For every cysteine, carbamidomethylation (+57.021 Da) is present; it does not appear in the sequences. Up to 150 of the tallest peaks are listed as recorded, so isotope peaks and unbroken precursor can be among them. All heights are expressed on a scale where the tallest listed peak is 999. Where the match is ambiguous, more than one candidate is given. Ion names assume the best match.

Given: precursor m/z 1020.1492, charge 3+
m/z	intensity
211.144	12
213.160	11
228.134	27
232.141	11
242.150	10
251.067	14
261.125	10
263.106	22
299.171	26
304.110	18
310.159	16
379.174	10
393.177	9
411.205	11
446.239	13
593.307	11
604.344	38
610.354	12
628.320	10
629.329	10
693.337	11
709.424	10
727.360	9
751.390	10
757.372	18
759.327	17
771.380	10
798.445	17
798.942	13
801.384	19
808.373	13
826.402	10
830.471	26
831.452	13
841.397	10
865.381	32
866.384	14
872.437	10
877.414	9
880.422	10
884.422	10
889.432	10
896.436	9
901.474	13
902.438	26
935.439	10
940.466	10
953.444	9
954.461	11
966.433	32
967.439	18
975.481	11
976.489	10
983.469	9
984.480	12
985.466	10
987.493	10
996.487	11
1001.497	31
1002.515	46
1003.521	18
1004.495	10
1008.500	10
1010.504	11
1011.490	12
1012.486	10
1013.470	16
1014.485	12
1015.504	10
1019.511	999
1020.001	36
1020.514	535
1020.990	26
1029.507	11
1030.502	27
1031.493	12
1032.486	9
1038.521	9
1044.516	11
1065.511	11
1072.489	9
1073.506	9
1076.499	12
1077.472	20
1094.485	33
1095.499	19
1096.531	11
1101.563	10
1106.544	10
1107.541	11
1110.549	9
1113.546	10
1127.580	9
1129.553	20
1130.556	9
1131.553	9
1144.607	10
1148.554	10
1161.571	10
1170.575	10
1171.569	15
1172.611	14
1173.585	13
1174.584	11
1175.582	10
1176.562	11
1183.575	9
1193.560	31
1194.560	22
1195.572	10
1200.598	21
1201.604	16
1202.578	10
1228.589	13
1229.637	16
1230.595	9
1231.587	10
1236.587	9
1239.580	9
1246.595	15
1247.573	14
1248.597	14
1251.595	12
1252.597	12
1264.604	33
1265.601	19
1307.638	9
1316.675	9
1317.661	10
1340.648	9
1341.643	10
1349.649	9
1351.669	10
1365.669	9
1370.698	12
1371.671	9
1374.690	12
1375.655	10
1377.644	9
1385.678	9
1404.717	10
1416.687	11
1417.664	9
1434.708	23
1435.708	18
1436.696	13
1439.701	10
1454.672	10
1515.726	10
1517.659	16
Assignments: 228.134 b2; 232.141 y2; 242.150 int. GIA; 299.171 b3; 379.174 y3; 446.239 b4; 593.307 b5; 693.337 y6; 801.384 y8-CH4SO; 808.373 y7; 865.381 y8; 866.384 y8 isotope; 877.414 b8-H2O; 902.438 y9-CH4SO; 935.439 b9-NH3; 966.433 y9; 967.439 y9 isotope; 1073.506 y21-H2O^2+; 1077.472 y10-NH3; 1094.485 y10; 1129.553 y11-CH4SO; 1130.556 y11-CH4SO isotope; 1131.553 y11-CH4SO 2nd isotope; 1176.562 b11-H2O; 1193.560 y11; 1194.560 y11 isotope; 1195.572 y11 2nd isotope; 1200.598 y12-CH4SO; 1201.604 y12-CH4SO isotope; 1246.595 y12-H2O; 1247.573 y12-NH3; 1251.595 b12; 1252.597 b12 isotope; 1264.604 y12; 1265.601 y12 isotope; 1370.698 y14-CH4SO; 1416.687 y14-H2O; 1417.664 y14-NH3; 1434.708 y14; 1435.708 y14 isotope
Best hit: NLAFFSTNGLEGNCVGIAVQTGDNTVM[Oxidation]GR (confidence 0.99)
Elemental formula: C128H204N38O45S2 | Calculated monoisotopic mass: 3057.4284 Da | Precursor error: -0.9 ppm | Matched intensity: 19% | Bonds covered: 15 of 28 | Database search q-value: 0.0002 | Order not shown by the fragments: N1-L2, S6-G12, N13-V15, G16-I17, N24-V26, G28-R29

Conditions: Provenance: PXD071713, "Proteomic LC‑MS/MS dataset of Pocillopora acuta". The sample derives from Pocillopora acuta. The peptides come from proteins digested with trypsin. The fragmentation method was HCD, and the measurements were made on Q Exactive HF.